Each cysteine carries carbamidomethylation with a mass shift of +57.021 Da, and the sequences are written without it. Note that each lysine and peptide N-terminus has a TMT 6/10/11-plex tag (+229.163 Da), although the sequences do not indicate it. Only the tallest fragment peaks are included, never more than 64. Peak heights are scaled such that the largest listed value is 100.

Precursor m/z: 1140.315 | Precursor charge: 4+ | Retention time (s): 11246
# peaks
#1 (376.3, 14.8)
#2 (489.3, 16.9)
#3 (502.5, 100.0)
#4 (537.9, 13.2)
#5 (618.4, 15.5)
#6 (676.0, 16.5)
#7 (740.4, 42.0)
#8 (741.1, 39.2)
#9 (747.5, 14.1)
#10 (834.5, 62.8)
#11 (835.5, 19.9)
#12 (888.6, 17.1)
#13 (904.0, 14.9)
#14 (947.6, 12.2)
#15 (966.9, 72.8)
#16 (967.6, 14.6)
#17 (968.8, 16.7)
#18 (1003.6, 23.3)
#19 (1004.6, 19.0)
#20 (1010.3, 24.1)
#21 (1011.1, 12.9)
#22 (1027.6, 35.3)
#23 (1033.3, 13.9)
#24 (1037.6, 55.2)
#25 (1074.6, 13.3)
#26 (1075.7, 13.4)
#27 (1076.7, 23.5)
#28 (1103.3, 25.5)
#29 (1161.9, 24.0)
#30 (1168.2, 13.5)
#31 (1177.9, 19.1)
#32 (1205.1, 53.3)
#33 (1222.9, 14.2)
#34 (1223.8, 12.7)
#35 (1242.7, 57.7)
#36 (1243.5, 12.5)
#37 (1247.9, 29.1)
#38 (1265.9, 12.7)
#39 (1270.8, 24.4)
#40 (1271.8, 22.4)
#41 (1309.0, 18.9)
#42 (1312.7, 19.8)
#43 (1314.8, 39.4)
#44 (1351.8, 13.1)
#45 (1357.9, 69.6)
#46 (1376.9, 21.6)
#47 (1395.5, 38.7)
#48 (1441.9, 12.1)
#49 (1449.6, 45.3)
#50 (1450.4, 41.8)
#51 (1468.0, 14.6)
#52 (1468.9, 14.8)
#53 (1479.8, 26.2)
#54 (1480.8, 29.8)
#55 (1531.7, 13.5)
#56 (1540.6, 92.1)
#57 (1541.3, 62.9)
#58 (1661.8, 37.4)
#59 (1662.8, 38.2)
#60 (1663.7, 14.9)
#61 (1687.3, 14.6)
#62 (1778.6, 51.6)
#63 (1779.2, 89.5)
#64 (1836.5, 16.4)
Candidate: RFEIIN(+0.98)AIYEPTEEECEWKPDEEDEISEELK
Probability: 95%
Could also be: none close
Modified residues: deamidation on N6; Calculated monoisotopic mass: 4557.2241 Da; Source protein: Nucleosome assembly protein 1-like 1 (NAP1L1, P55209); Residues: 117-147; Observed mass: 4557.231 Da
Ions assigned:
ion	m/z
b6 2+	502.5
y21 2+	1540.6
b19 3+	966.9
y5	834.5
b21 3+	1037.6
y25 2+	1778.6
y10 or b19 2+	1449.6
b10 2+	740.4
y12 isotope	1662.8
y12	1661.8
y21 3+	1027.6
b10 isotope	1480.8
y16 2+	1247.9
b10	1479.8
y14 2+	1103.3
b18 2+	1270.8
y13 2+	1010.3
b24 3+	1161.9
y7	1076.7
b6	1003.6
y18 2+	1376.9
y5 isotope	835.5
b17 2+	1177.9
b6 isotope	1004.6
b5	888.6
y2	489.3
b14 2+	968.8
b9 2+	676.0
y3	618.4
b13 2+	904.0
y1	376.3
y4	747.5
b15 2+	1033.3
b7	1074.6
b7 2+	537.9
y6	947.6

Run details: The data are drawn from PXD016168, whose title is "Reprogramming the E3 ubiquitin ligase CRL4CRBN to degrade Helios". The sample comes from Homo sapiens. Sample conditions: run type: fraction series; strain: Jurkat; material: cells; health: T-cell acute lymphoblastic leukemia cell line; time: 4 hours; tmt channels: vehicle (DMSO) x3, ALV1 1 µM, ALV2 1 µM; fraction: 3. The sample was digested using trypsin. The spectra come from Orbitrap Fusion Lumos, and fragmentation was by CID. Fragment m/z values are accurate only to about 0.5.